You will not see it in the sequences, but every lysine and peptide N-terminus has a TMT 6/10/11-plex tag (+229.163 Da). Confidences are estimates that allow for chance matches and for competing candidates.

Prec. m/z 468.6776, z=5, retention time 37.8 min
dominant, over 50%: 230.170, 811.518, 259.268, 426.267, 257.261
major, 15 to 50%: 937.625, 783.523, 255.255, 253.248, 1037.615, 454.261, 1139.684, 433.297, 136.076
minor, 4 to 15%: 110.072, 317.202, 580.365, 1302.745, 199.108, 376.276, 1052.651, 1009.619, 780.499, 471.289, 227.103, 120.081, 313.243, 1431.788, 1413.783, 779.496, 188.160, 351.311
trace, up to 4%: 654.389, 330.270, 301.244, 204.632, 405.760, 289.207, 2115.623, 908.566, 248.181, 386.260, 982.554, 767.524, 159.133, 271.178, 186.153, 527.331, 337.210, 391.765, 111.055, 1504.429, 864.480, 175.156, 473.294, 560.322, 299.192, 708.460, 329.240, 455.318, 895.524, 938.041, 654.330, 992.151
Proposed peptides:
  SHKPEYSN[Deamidated]KFGK, probability 99%
PTMs: deamidation on N8 | Chemical formula: C96[13C]16H175N21[15N]4O28 | Monoisotopic mass: 2338.3457 Da | Precursor mass error: +2.5 ppm | Matched intensity: 65% | Backbone bonds with an ion: 11 of 11 | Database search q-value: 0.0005 | Neutral mass: 2338.352 Da
Fragment ions: 230.170 is whole tag; 811.518 is b3; 426.267 is a2; 937.625 is y4; 783.523 is a3; 1037.615 is b5; 454.261 is b2; 1139.684 is y6; 433.297 is y2; 136.076 is imm Y; 110.072 is imm H; 317.202 is b1; 580.365 is y3; 1302.745 is y7; 199.108 is int. PE-CO; 376.276 is y1; 1052.651 is y5; 1009.619 is a5; 227.103 is int. PE; 120.081 is imm F; 1431.788 is y8; 1413.783 is y8-H2O; 289.207 is a1; 908.566 is b4; 982.554 is b11²⁺; 271.178 is b3³⁺; 473.294 is int. N[Deamidated]K; 560.322 is int. SN[Deamidated]K; 455.318 is int. KP

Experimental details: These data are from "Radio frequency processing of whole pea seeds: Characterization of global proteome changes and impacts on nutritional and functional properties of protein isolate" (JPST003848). Sample origin: Lathyrus oleraceus subsp. oleraceus. Recorded for this sample: material: seed protein isolate. Protease for the digest: trypsin. Instrument: Q Exactive.